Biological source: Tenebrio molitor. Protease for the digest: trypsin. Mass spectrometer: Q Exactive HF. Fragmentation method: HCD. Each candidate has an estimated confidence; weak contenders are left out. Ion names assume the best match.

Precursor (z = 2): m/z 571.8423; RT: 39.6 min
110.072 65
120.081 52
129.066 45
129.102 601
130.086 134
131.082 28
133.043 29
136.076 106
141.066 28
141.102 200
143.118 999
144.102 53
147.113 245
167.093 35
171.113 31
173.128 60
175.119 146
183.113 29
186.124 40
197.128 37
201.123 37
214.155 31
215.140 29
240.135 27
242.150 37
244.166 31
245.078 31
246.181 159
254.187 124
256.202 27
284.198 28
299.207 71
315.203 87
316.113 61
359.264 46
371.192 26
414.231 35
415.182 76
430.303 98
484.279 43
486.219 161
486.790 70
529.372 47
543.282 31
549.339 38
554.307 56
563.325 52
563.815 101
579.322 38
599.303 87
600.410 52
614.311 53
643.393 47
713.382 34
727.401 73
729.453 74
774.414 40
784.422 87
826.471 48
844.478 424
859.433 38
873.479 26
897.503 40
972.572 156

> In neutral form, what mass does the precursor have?
1141.670 Da, calculated as (m/z − 1.00728) × 2.

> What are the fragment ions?
a1 (143.118), y1-H2O (129.102), y8 (844.478), y1 (147.113), y2 (246.181), y9 (972.572), y1-NH3 (130.086), y4 (430.303), b7 (784.422), DEAV internal (415.182), y7 (729.453), b2 (299.207), y9 2+ (486.790), DEA internal (316.113), b5 (614.311), p-NH3 2+ (563.325), y6 (600.410), y8-H2O (826.471), y5 (529.372), y3 (359.264), b8 (897.503), AVA internal (242.150), b3 (414.231), b6 (713.382), b4 (543.282), b1 (171.113), DE internal (245.078), VAI internal (284.198), EAVA internal (371.192)

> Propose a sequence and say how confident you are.
[Carbamidomethyl]-LKDEAVAIVK - very likely, 85%